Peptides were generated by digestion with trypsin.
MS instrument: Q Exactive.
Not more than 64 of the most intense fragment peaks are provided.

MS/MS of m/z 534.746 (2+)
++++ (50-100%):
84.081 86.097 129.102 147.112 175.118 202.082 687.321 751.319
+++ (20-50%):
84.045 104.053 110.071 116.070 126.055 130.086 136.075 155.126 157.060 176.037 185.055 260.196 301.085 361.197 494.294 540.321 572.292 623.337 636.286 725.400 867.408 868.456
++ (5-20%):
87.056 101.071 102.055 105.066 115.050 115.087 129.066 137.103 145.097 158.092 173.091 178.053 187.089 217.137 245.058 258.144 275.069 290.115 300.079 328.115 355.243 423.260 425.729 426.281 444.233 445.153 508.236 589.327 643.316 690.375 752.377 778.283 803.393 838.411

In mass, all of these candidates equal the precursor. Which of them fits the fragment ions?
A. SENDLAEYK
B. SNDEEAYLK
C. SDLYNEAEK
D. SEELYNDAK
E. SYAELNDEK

Best fit: B

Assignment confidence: 0.99
Annotation:
84.05,imm(E-H2O)
84.08,imm(K-NH3)
86.10,imm(L/I)
87.06,imm(N)
102.06,imm(E)
129.10,y1-H2O
130.09,y1-NH3
136.08,imm(Y)
147.11,y1
185.06,b2-NH3
202.08,b2
260.20,y2
300.08,b3-NH3
423.26,y3
445.15,internal DEEA
494.29,y4
623.34,y5
752.38,y6
867.41,y7